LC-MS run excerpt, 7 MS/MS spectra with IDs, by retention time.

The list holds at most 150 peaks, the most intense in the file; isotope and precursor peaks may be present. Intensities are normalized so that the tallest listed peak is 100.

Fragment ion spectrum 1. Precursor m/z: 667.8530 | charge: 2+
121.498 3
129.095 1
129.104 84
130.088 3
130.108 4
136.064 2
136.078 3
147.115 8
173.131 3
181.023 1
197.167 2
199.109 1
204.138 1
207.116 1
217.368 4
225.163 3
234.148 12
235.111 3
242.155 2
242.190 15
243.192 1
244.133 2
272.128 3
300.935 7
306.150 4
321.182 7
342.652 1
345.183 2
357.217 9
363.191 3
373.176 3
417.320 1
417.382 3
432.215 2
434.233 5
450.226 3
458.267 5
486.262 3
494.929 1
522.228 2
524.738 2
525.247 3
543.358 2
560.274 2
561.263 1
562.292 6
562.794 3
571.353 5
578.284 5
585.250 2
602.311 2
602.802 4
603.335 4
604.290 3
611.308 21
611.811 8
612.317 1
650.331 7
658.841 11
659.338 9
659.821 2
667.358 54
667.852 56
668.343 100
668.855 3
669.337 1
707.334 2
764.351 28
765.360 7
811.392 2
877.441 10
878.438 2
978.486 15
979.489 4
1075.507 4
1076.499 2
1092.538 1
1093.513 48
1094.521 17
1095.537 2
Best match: LKDTLGEQESSK
Estimated confidence: 0.99
Runners-up: nothing close
Formula: C55H95N15O23 | Monoisotopic mass: 1333.6725 Da | Intensity explained: 62% | Bond coverage: 11 of 11 | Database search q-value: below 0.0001
Interpreted peaks: 147.115 [y1]; 234.148 [y2]; 321.182 [y3]; 450.226 [y4]; 578.284 [y5]; 707.334 [y6]; 764.351 [y7]; 877.441 [y8]; 978.486 [y9]; 1093.513 [y10]; 611.308 [y11++]; 242.190 [b2]; 357.217 [b3]; 458.267 [b4]; 571.353 [b5]; 129.104 [y1-H2O]; 130.088 [y1-NH3]; 432.215 [y4-H2O]; 560.274 [y5-H2O]; 561.263 [y5-NH3]; 1075.507 [y10-H2O]; 602.802 [y11-NH3++]; 225.163 [b2-NH3]; 543.358 [a5]; 658.841 [parent-H2O++]; 667.852 [parent++]; 244.133 [internal KD]; 345.183 [internal KDT]; 130.108 [y1-H2O iso1]; 243.192 [b2 iso1]; 611.811 [y11++ iso1]; 612.317 [y11++ iso2]; 659.338 [parent-H2O++ iso1]; 765.360 [y7 iso1]; 878.438 [y8 iso1]; 979.489 [y9 iso1]; 1094.521 [y10 iso1]

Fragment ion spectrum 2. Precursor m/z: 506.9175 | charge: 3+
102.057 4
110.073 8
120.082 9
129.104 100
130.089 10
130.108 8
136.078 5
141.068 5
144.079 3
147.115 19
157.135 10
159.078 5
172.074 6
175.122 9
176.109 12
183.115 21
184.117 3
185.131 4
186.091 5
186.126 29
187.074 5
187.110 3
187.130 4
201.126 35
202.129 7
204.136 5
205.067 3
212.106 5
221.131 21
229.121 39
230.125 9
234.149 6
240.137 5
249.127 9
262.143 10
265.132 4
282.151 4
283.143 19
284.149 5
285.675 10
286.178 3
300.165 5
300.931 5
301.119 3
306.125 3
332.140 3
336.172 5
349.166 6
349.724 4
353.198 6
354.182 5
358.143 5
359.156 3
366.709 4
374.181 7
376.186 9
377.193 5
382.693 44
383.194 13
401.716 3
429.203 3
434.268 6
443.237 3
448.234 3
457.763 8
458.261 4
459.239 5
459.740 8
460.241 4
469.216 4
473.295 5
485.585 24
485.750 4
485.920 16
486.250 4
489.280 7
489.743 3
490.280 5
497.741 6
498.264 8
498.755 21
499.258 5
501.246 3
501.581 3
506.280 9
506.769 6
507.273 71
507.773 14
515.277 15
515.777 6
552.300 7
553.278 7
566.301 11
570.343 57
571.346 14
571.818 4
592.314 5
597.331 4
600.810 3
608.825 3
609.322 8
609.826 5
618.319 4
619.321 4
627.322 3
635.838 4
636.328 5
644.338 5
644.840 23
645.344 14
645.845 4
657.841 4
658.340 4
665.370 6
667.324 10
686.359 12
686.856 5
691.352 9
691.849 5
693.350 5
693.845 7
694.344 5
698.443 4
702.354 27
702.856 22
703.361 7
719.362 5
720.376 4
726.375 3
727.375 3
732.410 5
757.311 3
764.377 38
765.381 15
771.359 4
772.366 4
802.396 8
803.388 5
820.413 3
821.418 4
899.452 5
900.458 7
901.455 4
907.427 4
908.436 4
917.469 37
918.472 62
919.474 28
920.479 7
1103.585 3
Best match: M[Oxidation]GGDIDSEKPGQIR
Estimated confidence: 0.90
Runners-up: nothing close
Formula: C61H103N19O24S | Monoisotopic mass: 1517.7144 Da | Intensity explained: 16% | Bond coverage: 9 of 13 | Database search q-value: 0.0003
Interpreted peaks: 175.122 [y1]; 473.295 [y4]; 570.343 [y5]; 285.675 [y5++]; 698.443 [y6]; 349.724 [y6++]; 457.763 [y8++]; 515.277 [y9++]; 571.818 [y10++]; 657.841 [y12++]; 686.359 [y13++]; 205.067 [b2]; 141.068 [b2-CH4SO]; 757.311 [b8-CH4SO]; 485.585 [parent-CH4SO+++]; 501.246 [parent-NH3+++]; 102.057 [immonium E]; 286.178 [y5++ iso1]; 458.261 [y8++ iso1]; 485.920 [parent-CH4SO+++ iso1]; 486.250 [parent-CH4SO+++ iso2]; 501.581 [parent-NH3+++ iso1]; 515.777 [y9++ iso1]; 571.346 [y5 iso1]; 658.340 [y12++ iso1]; 686.856 [y13++ iso1]
Another precursor seems to contribute: LDANGKPTTELNDK, 3+, precursor 505.93. Ions: 147.115 [y1]; 229.121 [b2]; 262.143 [y2]; 376.186 [y3]; 618.319 [y5]; 719.362 [y6]; 820.413 [y7]; 917.469 [y8]

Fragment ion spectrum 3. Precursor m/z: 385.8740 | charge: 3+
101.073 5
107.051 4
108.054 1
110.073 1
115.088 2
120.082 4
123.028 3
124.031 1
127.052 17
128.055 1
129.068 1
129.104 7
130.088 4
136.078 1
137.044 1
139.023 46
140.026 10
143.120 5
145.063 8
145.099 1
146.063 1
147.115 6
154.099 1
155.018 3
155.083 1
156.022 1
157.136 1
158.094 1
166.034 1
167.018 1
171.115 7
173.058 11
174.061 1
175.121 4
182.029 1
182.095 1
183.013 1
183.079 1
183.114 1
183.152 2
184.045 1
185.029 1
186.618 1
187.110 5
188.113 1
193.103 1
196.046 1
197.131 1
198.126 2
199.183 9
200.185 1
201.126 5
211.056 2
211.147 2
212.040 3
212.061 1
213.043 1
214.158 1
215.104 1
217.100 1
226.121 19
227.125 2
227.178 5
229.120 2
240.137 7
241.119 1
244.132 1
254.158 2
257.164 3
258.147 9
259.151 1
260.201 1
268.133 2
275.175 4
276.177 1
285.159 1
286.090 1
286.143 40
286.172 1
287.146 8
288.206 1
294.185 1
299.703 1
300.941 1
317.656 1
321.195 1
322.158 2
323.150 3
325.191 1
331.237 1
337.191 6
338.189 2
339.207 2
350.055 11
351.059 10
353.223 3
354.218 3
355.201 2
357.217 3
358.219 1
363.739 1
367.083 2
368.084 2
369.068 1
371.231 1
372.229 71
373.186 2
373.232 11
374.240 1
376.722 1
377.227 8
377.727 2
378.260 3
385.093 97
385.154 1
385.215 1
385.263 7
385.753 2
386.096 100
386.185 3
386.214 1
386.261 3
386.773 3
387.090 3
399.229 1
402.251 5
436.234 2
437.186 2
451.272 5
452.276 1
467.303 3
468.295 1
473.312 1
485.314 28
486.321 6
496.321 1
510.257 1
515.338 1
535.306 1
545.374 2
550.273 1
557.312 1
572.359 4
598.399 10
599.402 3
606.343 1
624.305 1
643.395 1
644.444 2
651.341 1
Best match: ANHIVALDM[Oxidation]R
Estimated confidence: 0.90
Runners-up: nothing close
Formula: C48H82N16O15S | Monoisotopic mass: 1154.5866 Da | Intensity explained: 3% | Bond coverage: 7 of 9 | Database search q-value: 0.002
Interpreted peaks: 175.121 [y1]; 322.158 [y2]; 437.186 [y3]; 550.273 [y4]; 323.150 [b3]; 436.234 [b4]; 535.306 [b5]; 606.343 [b6]; 373.186 [y3-CH4SO]; 557.312 [y5-CH4SO]; 158.094 [a2]; 110.073 [immonium H]
Another precursor seems to contribute: GDILPQK, 2+, precursor 385.73. Ions: 147.115 [y1]; 173.058 [b2]; 275.175 [y2]; 286.143 [b3]; 372.229 [y3]; 399.229 [b4]; 485.314 [y4]; 598.399 [y5]

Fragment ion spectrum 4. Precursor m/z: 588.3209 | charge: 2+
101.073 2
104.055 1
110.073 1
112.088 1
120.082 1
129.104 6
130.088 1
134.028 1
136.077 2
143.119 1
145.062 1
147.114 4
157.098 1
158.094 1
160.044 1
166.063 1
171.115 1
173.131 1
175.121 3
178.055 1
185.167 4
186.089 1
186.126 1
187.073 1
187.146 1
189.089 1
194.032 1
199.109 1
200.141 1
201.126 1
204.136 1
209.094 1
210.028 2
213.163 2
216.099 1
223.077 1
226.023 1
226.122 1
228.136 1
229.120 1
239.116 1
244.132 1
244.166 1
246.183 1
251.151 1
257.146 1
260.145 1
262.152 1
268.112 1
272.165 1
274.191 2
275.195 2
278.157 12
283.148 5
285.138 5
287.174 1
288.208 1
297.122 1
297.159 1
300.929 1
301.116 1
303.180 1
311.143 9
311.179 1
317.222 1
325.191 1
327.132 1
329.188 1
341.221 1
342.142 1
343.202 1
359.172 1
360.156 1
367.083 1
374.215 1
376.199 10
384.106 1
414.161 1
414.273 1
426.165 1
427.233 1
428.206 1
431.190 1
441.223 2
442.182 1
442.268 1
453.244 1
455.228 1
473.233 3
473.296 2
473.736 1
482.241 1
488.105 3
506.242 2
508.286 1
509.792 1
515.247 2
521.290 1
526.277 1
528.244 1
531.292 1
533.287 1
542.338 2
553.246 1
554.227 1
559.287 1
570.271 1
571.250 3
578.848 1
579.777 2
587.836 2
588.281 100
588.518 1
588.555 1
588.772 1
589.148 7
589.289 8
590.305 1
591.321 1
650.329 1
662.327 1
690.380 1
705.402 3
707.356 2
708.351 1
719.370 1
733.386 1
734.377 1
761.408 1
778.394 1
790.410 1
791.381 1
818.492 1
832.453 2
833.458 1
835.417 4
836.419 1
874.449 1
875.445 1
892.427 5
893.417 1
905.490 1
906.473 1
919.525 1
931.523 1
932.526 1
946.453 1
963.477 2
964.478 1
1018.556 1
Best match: LVQGAGEFAQR
Estimated confidence: 0.99
Runners-up: nothing close
Formula: C51H82N16O16 | Monoisotopic mass: 1174.6095 Da | Intensity explained: 10% | Bond coverage: 8 of 10 | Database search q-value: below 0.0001
Interpreted peaks: 175.121 [y1]; 303.180 [y2]; 521.290 [y4]; 650.329 [y5]; 707.356 [y6]; 778.394 [y7]; 835.417 [y8]; 963.477 [y9]; 482.241 [y9++]; 213.163 [b2]; 341.221 [b3]; 158.094 [y1-NH3]; 946.453 [y9-NH3]; 473.233 [y9-H2O++]; 185.167 [a2]; 101.073 [immonium Q]; 112.088 [immonium R-NH3]; 120.082 [immonium F]; 473.736 [y9-H2O++ iso1]; 836.419 [y8 iso1]; 964.478 [y9 iso1]

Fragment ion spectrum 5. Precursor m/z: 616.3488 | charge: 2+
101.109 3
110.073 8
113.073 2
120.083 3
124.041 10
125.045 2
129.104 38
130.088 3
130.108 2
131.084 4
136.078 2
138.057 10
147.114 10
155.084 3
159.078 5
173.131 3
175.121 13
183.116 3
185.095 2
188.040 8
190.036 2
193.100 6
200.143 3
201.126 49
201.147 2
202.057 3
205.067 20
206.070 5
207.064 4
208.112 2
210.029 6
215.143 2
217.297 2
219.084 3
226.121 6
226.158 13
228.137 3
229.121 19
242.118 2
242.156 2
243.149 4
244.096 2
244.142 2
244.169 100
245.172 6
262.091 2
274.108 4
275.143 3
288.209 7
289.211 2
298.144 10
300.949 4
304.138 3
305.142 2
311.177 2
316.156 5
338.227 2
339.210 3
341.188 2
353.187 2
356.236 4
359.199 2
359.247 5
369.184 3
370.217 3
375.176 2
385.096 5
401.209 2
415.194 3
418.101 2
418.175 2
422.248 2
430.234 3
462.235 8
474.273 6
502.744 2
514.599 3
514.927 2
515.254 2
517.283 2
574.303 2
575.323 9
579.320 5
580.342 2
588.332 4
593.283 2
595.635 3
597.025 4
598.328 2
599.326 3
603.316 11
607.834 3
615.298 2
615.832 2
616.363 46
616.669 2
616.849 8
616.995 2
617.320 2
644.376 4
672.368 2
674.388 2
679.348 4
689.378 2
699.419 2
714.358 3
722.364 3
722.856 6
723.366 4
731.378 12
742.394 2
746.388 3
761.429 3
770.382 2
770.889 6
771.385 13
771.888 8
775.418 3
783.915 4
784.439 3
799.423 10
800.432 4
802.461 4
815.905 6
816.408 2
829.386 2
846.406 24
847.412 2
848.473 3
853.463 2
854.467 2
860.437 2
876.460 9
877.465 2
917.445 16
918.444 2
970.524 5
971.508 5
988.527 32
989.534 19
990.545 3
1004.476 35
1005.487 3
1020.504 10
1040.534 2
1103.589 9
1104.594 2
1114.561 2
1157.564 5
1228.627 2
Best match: KNLTMTIADPK
Estimated confidence: 0.99
Runners-up: nothing close
Formula: C53H94N14O17S | Monoisotopic mass: 1230.6642 Da | Intensity explained: 33% | Bond coverage: 10 of 10 | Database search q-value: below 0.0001
Interpreted peaks: 147.114 [y1]; 244.169 [y2]; 359.199 [y3]; 430.234 [y4]; 644.376 [y6]; 775.418 [y7]; 876.460 [y8]; 1103.589 [y10]; 243.149 [b2]; 356.236 [b3]; 588.332 [b5]; 689.378 [b6]; 802.461 [b7]; 988.527 [b9]; 129.104 [y1-H2O]; 130.088 [y1-NH3]; 226.158 [y2-H2O]; 341.188 [y3-H2O]; 226.121 [b2-NH3]; 338.227 [b3-H2O]; 339.210 [b3-NH3]; 784.439 [b7-H2O]; 970.524 [b9-H2O]; 971.508 [b9-NH3]; 101.109 [a1]; 607.834 [parent-NH3++]; 401.209 [internal TIAD]; 130.108 [y1-H2O iso1]; 245.172 [y2 iso1]; 877.465 [y8 iso1]; 989.534 [b9 iso1]; 990.545 [b9 iso2]; 1104.594 [y10 iso1]
Another precursor seems to contribute: DLSADQEDAIR, 2+, precursor 616.80. Ions: 175.121 [y1]; 229.121 [b2]; 288.209 [y2]; 316.156 [b3]; 359.247 [y3]; 474.273 [y4]; 603.316 [y5]; 731.378 [y6]; 846.406 [y7]; 917.445 [y8]; 1004.476 [y9]

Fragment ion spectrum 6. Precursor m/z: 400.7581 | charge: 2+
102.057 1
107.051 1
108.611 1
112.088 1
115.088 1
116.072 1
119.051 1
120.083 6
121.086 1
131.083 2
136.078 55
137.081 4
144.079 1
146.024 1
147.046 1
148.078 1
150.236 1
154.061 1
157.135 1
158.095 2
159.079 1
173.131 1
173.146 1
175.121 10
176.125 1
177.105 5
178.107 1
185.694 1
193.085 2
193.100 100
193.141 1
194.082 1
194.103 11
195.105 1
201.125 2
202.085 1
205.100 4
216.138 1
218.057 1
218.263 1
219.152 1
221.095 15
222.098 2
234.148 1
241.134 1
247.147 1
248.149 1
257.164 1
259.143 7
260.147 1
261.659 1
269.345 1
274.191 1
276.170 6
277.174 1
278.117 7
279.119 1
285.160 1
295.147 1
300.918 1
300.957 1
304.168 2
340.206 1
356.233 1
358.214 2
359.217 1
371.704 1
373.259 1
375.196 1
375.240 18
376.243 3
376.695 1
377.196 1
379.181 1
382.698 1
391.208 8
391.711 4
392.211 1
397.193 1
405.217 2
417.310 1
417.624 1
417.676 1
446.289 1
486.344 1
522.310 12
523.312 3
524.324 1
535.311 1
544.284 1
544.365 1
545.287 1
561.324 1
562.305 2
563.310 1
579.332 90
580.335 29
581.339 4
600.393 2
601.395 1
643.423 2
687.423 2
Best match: LSNLVVR
Estimated confidence: 0.90
Runners-up: nothing close
Formula: C35H65N11O10 | Monoisotopic mass: 799.4916 Da | Intensity explained: 5% | Bond coverage: 6 of 6 | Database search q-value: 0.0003
Interpreted peaks: 175.121 [y1]; 274.191 [y2]; 373.259 [y3]; 486.344 [y4]; 600.393 [y5]; 687.423 [y6]; 201.125 [b2]; 158.095 [y1-NH3]; 257.164 [y2-NH3]; 356.233 [y3-NH3]; 173.131 [a2]; 112.088 [immonium R-NH3]; 176.125 [y1 iso1]; 601.395 [y5 iso1]

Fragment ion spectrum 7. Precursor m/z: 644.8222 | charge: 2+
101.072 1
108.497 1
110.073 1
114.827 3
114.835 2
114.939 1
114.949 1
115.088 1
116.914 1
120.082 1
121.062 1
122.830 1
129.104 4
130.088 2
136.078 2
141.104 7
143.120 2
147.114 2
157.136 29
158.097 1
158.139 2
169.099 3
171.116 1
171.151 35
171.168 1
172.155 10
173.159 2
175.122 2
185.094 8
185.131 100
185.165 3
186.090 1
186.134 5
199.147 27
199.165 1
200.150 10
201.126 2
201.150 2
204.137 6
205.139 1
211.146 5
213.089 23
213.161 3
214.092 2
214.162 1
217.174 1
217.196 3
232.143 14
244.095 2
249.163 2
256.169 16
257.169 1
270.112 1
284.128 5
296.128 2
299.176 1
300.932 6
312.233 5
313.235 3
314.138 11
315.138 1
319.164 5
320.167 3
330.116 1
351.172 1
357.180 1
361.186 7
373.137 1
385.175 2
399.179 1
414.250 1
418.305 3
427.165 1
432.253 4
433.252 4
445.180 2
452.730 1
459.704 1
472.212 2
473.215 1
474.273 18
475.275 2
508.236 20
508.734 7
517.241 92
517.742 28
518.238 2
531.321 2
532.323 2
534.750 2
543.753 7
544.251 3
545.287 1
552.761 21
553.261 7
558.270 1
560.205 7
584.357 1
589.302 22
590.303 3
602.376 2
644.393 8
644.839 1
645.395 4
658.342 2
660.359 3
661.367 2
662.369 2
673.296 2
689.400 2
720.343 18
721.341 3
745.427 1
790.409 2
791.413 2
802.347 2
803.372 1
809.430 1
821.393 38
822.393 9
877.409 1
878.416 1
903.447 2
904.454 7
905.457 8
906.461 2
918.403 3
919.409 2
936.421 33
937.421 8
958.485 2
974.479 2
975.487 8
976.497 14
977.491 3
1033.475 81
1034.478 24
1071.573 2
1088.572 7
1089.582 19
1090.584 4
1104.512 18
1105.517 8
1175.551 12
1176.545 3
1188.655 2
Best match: IAAPDTMDIEGR
Estimated confidence: 0.99
Runners-up: nothing close
Formula: C53H89N15O20S | Monoisotopic mass: 1287.6129 Da | Intensity explained: 69% | Bond coverage: 11 of 11 | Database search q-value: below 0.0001
Interpreted peaks: 175.122 [y1]; 232.143 [y2]; 361.186 [y3]; 474.273 [y4]; 589.302 [y5]; 720.343 [y6]; 821.393 [y7]; 936.421 [y8]; 1033.475 [y9]; 517.241 [y9++]; 1104.512 [y10]; 552.761 [y10++]; 1175.551 [y11]; 185.131 [b2]; 256.169 [b3]; 158.097 [y1-NH3]; 918.403 [y8-H2O]; 459.704 [y8-H2O++]; 508.236 [y9-H2O++]; 543.753 [y10-H2O++]; 157.136 [a2]; 141.104 [internal AP-CO]; 169.099 [internal AP]; 185.094 [internal PD-CO]; 213.089 [internal PD]; 284.128 [internal APD]; 296.128 [internal PDT-H2O]; 314.138 [internal PDT]; 385.175 [internal APDT]; 445.180 [internal PDTM]; 673.296 [internal PDTMDI]; 158.139 [a2 iso1]; 186.134 [b2 iso1]; 214.092 [internal PD iso1]; 257.169 [b3 iso1]; 315.138 [internal PDT iso1]; 475.275 [y4 iso1]; 508.734 [y9-H2O++ iso1]; 517.742 [y9++ iso1]; 544.251 [y10-H2O++ iso1]; 553.261 [y10++ iso1]; 590.303 [y5 iso1]; 721.341 [y6 iso1]; 822.393 [y7 iso1]; 919.409 [y8-H2O iso1]; 937.421 [y8 iso1]; 1034.478 [y9 iso1]; 1105.517 [y10 iso1]; 1176.545 [y11 iso1]
Another precursor seems to contribute: VVLANEEVIDGK, 2+, precursor 643.36. Ions: 147.114 [y1]; 199.147 [b2]; 204.137 [y2]; 312.233 [b3]; 319.164 [y3]; 432.253 [y4]; 531.321 [y5]; 903.447 [y8]

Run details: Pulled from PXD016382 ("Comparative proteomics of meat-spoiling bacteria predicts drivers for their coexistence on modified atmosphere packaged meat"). Conditions of this sample: material: bacterial cells; medium: meat simulation medium; time: exponential growth phase. enzyme=trypsin. For these measurements the instrument was Q Exactive HF-X and fragmentation was done by HCD.